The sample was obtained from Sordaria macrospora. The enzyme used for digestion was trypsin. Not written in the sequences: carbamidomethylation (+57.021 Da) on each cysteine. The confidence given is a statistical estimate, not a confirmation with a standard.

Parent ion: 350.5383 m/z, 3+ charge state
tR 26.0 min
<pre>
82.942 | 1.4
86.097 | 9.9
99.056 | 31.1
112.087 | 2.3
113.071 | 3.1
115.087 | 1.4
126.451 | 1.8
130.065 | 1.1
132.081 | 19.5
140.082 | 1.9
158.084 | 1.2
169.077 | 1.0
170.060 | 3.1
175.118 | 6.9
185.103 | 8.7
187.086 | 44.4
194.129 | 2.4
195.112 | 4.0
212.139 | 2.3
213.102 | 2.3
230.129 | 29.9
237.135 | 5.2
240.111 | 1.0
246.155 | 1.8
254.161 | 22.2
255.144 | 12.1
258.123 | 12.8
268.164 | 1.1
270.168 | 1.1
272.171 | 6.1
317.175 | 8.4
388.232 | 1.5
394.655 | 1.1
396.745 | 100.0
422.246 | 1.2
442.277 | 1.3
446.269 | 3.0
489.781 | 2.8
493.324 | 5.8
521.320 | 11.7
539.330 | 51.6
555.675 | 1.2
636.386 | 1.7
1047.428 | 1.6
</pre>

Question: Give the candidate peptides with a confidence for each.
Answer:
  AWPRPAVPR: secure, 99%

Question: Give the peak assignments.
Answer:
  112.09 imm(R-NH3)
  175.12 y1
  230.13 a2
  240.11 b2-H2O
  254.16 y2-H2O
  255.14 y2-NH3
  258.12 b2
  268.16 internal PAV
  270.17 y5²⁺
  272.17 y2
  388.23 y7-NH3²⁺
  396.75 y7²⁺
  442.28 y4
  489.78 y8²⁺
  521.32 internal PRPAV
  539.33 y5

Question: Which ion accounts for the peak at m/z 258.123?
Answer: The ion at m/z 258.123 is b2, corresponding to the first 2 residues (AW), charge 1+.